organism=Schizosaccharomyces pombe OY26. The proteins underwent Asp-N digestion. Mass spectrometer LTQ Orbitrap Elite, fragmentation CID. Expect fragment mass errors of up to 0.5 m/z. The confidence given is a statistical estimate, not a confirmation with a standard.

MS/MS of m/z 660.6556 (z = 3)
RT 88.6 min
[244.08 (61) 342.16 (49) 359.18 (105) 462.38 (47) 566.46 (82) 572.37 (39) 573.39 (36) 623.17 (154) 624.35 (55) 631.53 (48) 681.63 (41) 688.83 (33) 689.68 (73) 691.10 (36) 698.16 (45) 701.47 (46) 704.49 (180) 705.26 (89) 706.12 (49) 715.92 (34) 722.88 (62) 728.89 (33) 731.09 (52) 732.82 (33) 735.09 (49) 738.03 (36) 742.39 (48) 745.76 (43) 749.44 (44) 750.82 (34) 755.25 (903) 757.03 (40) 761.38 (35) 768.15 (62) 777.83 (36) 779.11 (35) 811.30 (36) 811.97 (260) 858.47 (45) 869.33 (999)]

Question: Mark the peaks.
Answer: y4 = 462.38, y8 = 858.47, y10++ +C(+57.02)L = 566.46, y11++ +I = 623.17, y12++ +Y = 704.49, y13++ +T = 755.25, y15++ +DI = 869.33, b2 +DQ = 244.08, b3 +D = 359.18, b3-NH3 = 342.16

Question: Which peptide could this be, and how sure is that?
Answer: DQDITYIC(+57.02)LSTAHPAKF [99%]

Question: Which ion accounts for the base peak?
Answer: The ion at m/z 869.33 is y15++, corresponding to the last 15 residues (DITYICLSTAHPAKF), charge 2+.

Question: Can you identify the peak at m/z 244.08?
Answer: The ion at m/z 244.08 is b2, corresponding to the first 2 residues (DQ), charge 1+.

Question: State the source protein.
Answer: Threonine synthase (thrc, Q42598), residues 439 to 455.

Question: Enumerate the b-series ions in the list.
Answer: b2 and b3.